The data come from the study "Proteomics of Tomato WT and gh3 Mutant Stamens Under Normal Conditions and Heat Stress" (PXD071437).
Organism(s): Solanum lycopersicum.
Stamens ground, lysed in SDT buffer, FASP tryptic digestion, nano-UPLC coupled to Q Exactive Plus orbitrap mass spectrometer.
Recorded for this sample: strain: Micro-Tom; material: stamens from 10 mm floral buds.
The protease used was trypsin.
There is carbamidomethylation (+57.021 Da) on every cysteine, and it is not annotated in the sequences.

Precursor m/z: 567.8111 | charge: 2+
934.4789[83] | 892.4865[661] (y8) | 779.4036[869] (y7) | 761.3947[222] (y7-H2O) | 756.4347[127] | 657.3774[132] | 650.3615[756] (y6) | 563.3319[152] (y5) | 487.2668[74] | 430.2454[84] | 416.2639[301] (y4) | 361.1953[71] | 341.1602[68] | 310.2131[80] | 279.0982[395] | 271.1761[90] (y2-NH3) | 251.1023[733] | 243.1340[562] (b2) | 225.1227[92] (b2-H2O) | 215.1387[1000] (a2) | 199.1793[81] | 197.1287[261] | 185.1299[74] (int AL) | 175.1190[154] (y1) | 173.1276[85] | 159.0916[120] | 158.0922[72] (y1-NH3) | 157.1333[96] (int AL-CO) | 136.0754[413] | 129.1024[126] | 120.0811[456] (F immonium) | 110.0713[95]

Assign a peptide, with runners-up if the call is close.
{"ELLESFGALR": 0.99}

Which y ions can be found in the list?
y1, y4, y5, y6, y7 and y8.

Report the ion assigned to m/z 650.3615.
m/z 650.3615 is identified as y6, representing the last 6 residues (SFGALR), charge 1+.

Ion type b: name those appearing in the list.
b2.